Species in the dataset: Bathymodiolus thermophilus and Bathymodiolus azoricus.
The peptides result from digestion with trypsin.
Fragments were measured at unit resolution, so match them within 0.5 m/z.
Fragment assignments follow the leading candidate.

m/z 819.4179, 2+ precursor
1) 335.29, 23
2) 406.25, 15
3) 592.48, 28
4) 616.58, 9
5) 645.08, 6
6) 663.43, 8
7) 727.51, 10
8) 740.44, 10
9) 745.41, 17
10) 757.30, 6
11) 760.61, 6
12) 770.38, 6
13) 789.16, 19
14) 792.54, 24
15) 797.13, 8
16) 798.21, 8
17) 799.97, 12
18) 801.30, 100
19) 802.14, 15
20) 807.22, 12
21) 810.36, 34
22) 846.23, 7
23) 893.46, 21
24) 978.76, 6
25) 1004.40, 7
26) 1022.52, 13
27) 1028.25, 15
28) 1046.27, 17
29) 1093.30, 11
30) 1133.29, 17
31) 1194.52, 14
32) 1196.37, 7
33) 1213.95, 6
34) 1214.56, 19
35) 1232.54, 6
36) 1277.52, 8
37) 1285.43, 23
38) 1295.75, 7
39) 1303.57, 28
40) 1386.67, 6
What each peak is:
335.29  y3
406.25  y4
592.48  y6
616.58  b7
663.43  y7
727.51  b8-18
745.41  b8
792.54  y8
810.36  precursor-18^2
846.23  b9
893.46  y9
1004.40  y10-18
1022.52  y10
1194.52  y12
1214.56  b13-18
1232.54  b13
1277.52  y13-18
1295.75  y13
1303.57  b14
1386.67  b15-18
Top hit: AVTATTAETEASVATSK
Certainty: confident, 99%
PTMs: none
Precursor error: +3.5 ppm
Bond coverage: 9 of 16
Neutral mass: 1636.821 Da
Stretches of unproven order: A1-A4, T6-A7, S12-V13, T15-K17